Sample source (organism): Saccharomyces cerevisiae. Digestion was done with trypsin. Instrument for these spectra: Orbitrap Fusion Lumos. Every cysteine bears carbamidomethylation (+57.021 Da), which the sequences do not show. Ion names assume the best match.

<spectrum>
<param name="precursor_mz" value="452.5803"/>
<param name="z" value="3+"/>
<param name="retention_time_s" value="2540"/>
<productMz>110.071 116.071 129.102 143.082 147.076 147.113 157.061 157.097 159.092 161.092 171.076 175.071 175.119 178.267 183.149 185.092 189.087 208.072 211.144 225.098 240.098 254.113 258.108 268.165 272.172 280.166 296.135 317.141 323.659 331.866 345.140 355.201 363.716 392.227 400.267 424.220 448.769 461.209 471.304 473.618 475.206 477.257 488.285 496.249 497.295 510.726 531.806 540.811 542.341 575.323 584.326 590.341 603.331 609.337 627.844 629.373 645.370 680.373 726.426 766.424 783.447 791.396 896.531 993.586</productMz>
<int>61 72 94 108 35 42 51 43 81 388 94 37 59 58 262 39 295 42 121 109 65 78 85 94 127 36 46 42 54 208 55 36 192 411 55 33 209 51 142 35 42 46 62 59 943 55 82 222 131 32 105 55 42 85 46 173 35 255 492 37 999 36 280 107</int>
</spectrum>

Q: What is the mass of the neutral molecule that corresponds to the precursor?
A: 1354.719 Da, which is the difference m/z − 1.00728 multiplied by 3.

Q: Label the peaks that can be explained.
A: {"y_1 +R": 175.119, "y_2 +P": 272.172, "y_3 +K": 400.267, "y_4 +A": 471.304, "y_5 +A": 542.341, "y_6 +S": 629.373, "y_7 +P": 726.426, "y_7(2+)": 363.716, "y_8 +G": 783.447, "y_8(2+)": 392.227, "y_9 +L": 896.531, "y_9(2+)": 448.769, "y_10 +P": 993.586, "y_10(2+)": 497.295, "y_11(2+) +S": 540.811, "y_12(2+) +S": 584.326, "y_13(2+) +S": 627.844, "b_2 +TS": 189.087, "y_7-NH3(2+)": 355.201, "y_8-NH3": 766.424, "y_10-H2O(2+)": 488.285, "y_11-H2O(2+)": 531.806, "y_12-H2O(2+)": 575.323, "b_2-H2O": 171.076, "b_3-H2O": 258.108, "b_4-H2O": 345.140, "a_2": 161.092, "internal-AA": 143.082, "internal-SS-CO": 147.076, "internal-SS-H2O": 157.061, "internal-SP-CO": 157.097, "internal-SS": 175.071, "internal-PL-CO": 183.149, "internal-SP": 185.092, "internal-PL": 211.144, "internal-PLG": 268.165}

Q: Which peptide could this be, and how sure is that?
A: TSSSPLGPSAAKPR [99%]

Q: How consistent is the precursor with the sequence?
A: Error in ppm: -1.0 (calculated m/z 452.5808).